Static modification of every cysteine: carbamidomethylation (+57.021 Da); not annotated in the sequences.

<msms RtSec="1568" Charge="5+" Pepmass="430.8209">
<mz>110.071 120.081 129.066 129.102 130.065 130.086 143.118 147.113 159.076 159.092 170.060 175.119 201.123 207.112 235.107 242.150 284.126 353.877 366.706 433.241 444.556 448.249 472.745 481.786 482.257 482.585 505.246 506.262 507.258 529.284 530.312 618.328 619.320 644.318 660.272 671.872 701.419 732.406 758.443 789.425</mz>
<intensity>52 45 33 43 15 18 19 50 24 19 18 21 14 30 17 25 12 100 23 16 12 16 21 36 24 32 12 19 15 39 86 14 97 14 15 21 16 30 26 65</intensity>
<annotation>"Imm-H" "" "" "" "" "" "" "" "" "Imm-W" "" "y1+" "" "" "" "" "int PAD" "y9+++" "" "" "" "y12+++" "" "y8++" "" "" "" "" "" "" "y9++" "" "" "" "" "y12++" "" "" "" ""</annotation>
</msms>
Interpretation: NNWQGAHPADPGNRPHLIR
How sure: 60%
Not ruled out: none found

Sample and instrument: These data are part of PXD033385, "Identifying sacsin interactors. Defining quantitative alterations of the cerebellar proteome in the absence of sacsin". Organisms in this study: Homo sapiens and Mus musculus. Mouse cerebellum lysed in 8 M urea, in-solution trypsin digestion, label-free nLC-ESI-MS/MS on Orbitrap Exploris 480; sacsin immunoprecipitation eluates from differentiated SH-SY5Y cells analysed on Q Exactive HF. The sample: strain: C57BL/6; material: cerebellum; genotype: Sacs knockout; extract: whole tissue lysate (8 M urea); method: Orbitrap Exploris 480. Digestion of the proteins employed trypsin. For these spectra the fragmentation method was HCD.